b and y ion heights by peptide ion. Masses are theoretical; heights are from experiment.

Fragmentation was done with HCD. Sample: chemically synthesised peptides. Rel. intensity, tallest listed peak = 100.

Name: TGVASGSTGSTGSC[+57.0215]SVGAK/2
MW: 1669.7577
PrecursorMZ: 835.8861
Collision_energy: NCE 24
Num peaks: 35
147.113 13 y1
159.076 9 b2
218.150 6 y2
258.145 74 b3
275.171 50 y3
329.182 52 b4
374.240 9 y4
416.214 26 b5
461.272 10 y5
473.235 16 b6
560.267 20 b7
621.302 13 y6
628.283 3 y14 2+
661.315 15 b8
671.799 21 y15 2+
707.317 66 y16 2+
708.334 11 y7
718.337 9 b9
756.852 15 y17 2+
765.356 47 y8
785.362 4 y18 2+
805.369 8 b10
866.404 38 y9
906.416 7 b11
953.436 37 y10
963.438 5 b12
1010.457 100 y11
1050.470 4 b13
1111.505 64 y12
1198.537 45 y13
1255.558 92 y14
1297.532 4 b15
1342.590 99 y15
1396.601 12 b16
1413.627 35 y16

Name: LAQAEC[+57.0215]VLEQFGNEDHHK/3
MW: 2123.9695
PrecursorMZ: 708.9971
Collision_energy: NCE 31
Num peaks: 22
147.113 32 y1
185.128 97 b2
284.172 63 y2
313.187 51 b3
384.224 18 b4
418.686 6 y7 2+
421.231 84 y3
513.267 7 b5
536.258 23 y4
620.771 5 y10 2+
665.300 19 y5
677.313 13 y11 2+
726.847 6 y12 2+
772.366 16 b7
779.343 19 y6
806.862 14 y13 2+
836.365 100 y7
871.384 5 y14 2+
983.433 71 y8
1111.492 28 y9
1240.534 37 y10
1353.618 25 y11

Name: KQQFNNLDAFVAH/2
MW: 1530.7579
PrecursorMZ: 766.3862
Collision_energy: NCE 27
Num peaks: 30
156.077 100 y1
227.114 72 y2
257.161 8 b2
326.182 18 y3
385.219 8 b3
473.251 9 y4
494.746 4 b8 2+
530.265 9 b9 2+
532.288 5 b4
544.288 18 y5
603.799 7 b10 2+
638.309 1 y11 2+
646.331 3 b5
653.333 3 b11 2+
659.315 11 y6
688.852 2 b12 2+
702.339 9 y12 2+
760.374 3 b6
772.399 7 y7
873.458 4 b7
886.442 6 y8
988.485 14 b8
1000.485 9 y9
1059.522 15 b9
1147.553 11 y10
1206.590 15 b10
1275.612 9 y11
1305.659 18 b11
1376.696 18 b12
1403.670 2 y12

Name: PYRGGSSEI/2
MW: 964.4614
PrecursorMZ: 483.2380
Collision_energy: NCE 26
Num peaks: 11
132.102 42 y1
261.145 3 y2
309.653 2 b6 2+
353.169 7 b7 2+
417.224 4 b3
417.691 75 b8 2+
531.267 3 b5
618.299 9 b6
705.331 32 b7
834.374 100 b8
868.416 15 y8

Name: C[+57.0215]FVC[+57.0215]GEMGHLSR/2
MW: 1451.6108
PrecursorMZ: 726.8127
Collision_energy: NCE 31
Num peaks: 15
175.119 11 y1
262.151 13 y2
308.106 61 b2
375.235 9 y3
407.175 36 b3
512.294 4 y4
523.729 11 y9 2+
569.315 17 y5
573.263 13 y10 2+
700.356 21 y6
829.398 10 y7
886.420 52 y8
1046.451 100 y9
1145.519 63 y10
1292.587 4 y11

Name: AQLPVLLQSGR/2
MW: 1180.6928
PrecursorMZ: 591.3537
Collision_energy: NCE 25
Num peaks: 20
175.119 1 y1
200.103 68 b2
232.140 1 y2
313.187 27 b3
319.172 3 y3
410.240 1 b4
435.264 33 y8 2+
447.231 5 y4
491.806 25 y9 2+
509.308 1 b5
555.835 1 y10 2+
560.315 7 y5
622.392 2 b6
673.399 8 y6
735.476 1 b7
772.468 4 y7
863.535 1 b8
869.520 100 y8
950.567 1 b9
982.604 18 y9

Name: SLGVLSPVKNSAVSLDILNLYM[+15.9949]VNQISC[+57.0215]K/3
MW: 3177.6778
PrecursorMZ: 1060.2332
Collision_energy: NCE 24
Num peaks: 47
147.113 10 y1
201.123 7 b2
258.145 5 b3
307.143 22 y2
357.213 11 b4
394.175 88 y3
470.297 10 b5
507.260 34 y4
557.329 10 b6
577.332 10 b12 2+
626.867 15 b13 2+
635.318 15 y5
636.310 6 y10 2+
670.383 15 b14 2+
693.331 8 y11 2+
749.361 44 y6
749.873 9 y12 2+
753.451 4 b8
784.438 100 b16 2+
840.980 29 b17 2+
848.429 24 y7
881.545 3 b9
897.522 12 b18 2+
954.544 15 b19 2+
995.465 37 y8
995.588 3 b10
1011.086 50 b20 2+
1082.620 3 b11
1153.658 16 b12
1158.528 83 y9
1166.135 6 b22 2+
1215.669 7 b23 2+
1252.726 32 b13
1271.612 21 y10
1311.685 4 y23 2+
1336.720 10 b25 2+
1339.758 5 b14
1385.655 47 y11
1393.262 10 b26 2+
1452.842 6 b15
1498.739 17 y12
1567.869 10 b16
1611.823 3 y13
1680.953 6 b17
1726.850 3 y14
1794.037 5 b18
1908.080 4 b19

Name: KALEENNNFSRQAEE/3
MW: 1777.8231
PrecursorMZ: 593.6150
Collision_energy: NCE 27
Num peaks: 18
148.060 100 y1
200.139 6 b2
277.103 14 y2
313.223 8 b3
400.201 6 b7 2+
433.704 5 y7 2+
442.266 10 b4
530.757 10 b9 2+
571.309 8 b5
632.300 7 y5
652.323 12 b11 2+
685.352 9 b6
716.352 22 b12 2+
719.332 72 y6
751.871 48 b13 2+
799.394 28 b7
816.392 77 b14 2+
866.400 23 y7